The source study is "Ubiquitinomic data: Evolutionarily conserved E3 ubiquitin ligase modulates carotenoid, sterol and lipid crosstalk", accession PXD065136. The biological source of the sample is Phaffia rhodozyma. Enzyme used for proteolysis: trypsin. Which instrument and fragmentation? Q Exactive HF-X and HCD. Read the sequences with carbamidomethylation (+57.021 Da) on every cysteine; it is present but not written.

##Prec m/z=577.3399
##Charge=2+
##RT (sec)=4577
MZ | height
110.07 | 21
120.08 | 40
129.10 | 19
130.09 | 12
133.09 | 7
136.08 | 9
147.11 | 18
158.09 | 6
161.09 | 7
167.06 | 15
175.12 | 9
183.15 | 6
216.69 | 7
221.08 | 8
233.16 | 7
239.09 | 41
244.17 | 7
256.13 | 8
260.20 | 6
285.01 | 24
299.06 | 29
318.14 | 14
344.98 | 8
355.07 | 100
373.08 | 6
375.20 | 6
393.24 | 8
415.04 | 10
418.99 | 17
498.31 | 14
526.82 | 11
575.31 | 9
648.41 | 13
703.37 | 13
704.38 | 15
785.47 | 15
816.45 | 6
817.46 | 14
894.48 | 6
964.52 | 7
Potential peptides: {"TGPLHALGFLK": "99%"}
Calculated monoisotopic mass: 1152.6655 Da
Precursor mass error: -0.2 ppm
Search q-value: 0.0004
Protein match: HMG-box transcription factor (A0A0F7SV28)
Species: Phaffia rhodozyma
Observed mass: 1152.665 Da
Peak labels: 147.11 [y1]; 260.20 [y2]; 648.41 [y6]; 785.47 [y7]; 393.24 [y7++]; 498.31 [y9++]; 526.82 [y10++]; 256.13 [b3]; 894.48 [b9]; 129.10 [y1-H2O]; 130.09 [y1-NH3]; 110.07 [H immonium]; 120.08 [F immonium]
Likely also present: STFLQSIAER [z=2] - 175.12 [y1]; 375.20 [y3]; 575.31 [y5]; 703.37 [y6]; 816.45 [y7]